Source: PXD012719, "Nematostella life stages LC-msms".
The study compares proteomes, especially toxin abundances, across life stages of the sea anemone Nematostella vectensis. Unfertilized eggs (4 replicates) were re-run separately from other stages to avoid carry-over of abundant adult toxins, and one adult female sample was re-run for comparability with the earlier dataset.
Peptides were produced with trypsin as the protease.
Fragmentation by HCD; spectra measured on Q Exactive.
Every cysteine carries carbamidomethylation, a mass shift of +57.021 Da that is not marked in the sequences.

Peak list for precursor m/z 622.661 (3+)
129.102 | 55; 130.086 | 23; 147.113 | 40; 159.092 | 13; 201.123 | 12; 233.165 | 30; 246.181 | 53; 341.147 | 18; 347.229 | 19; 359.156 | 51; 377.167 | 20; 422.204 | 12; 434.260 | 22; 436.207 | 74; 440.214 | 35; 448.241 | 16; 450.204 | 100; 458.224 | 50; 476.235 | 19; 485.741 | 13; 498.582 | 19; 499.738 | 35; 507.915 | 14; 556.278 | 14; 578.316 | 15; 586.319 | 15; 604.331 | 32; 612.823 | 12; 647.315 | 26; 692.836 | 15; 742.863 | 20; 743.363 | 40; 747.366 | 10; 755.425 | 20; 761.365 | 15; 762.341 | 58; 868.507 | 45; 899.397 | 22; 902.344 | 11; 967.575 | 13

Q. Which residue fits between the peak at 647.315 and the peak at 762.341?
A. Between the peaks lies a gap of 115.026, matching aspartate (D), for which the residue mass is 115.027.

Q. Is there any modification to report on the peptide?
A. No modifications to list.

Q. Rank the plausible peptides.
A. FRLDDDHVILCHVVK
ID confidence: firm

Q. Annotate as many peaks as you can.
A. 129.102 is y1-H2O, 130.086 is y1-NH3, 147.113 is y1, 246.181 is y2, 450.204 is b7^2, 499.738 is b8^2, 556.278 is b9^2, 612.823 is b10^2, 647.315 is b5, 692.836 is b11^2, 755.425 is y6, 761.365 is b12^2, 762.341 is b6, 868.507 is y7, 899.397 is b7, 967.575 is y8

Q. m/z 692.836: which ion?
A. m/z 692.836 corresponds to b11^2, i.e. the first 11 residues (FRLDDDHVILC), charge 2+.